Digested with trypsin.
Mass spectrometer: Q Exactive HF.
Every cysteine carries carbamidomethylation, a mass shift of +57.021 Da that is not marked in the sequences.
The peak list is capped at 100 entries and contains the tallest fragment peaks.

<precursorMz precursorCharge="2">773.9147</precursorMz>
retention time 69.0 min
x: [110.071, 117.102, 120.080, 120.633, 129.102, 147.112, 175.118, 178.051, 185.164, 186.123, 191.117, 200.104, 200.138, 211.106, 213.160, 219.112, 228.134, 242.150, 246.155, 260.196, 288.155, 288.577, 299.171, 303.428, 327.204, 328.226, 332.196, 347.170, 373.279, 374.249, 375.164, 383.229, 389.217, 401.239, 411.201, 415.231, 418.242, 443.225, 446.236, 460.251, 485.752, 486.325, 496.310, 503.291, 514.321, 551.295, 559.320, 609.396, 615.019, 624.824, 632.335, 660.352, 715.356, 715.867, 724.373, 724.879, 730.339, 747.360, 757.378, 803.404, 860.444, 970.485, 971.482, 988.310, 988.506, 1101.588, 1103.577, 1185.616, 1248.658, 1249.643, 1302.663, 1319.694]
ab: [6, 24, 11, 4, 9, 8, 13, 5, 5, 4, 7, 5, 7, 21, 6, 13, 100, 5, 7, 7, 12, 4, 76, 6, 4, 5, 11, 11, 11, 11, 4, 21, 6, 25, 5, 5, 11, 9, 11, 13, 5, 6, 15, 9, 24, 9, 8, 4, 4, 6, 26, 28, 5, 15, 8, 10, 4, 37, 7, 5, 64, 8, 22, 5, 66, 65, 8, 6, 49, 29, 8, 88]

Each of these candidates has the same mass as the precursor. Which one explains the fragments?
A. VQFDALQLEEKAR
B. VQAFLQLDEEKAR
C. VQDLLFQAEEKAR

The answer is B, VQAFLQLDEEKAR.

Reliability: very high, 99%
Peaks accounted for: 228.13 [b2], 1319.69 [y11], 299.17 [b3], 988.51 [y8], 1101.59 [y9], 860.44 [y7], 1248.66 [y10], 747.36 [y6], 660.35 [y11++], 632.34 [y5], 971.48 [y8-NH3], 211.11 [b2-NH3], 715.87 [y12-NH3++], 175.12 [y1], 219.11 [int(AF)], 460.25 [int(QAFL)], 446.24 [b4], 374.25 [y3], 120.08 [imm F], 332.20 [int(AFL)], 347.17 [int(QAF)], 418.24 [a4], 724.88 [y12++ 13C], 551.30 [y9++], 503.29 [y4], 724.37 [y12++], 970.49 [y8-H2O], 559.32 [b5], 1302.66 [y11-NH3], 191.12 [int(AF-CO)], 246.16 [y2], 200.14 [a2], 389.22 [int(FLQ)], 624.82 [y10++], 485.75 [y8-H2O++], 242.15 [int(LQ)], 200.10 [int(QA)], 730.34 [y6-NH3]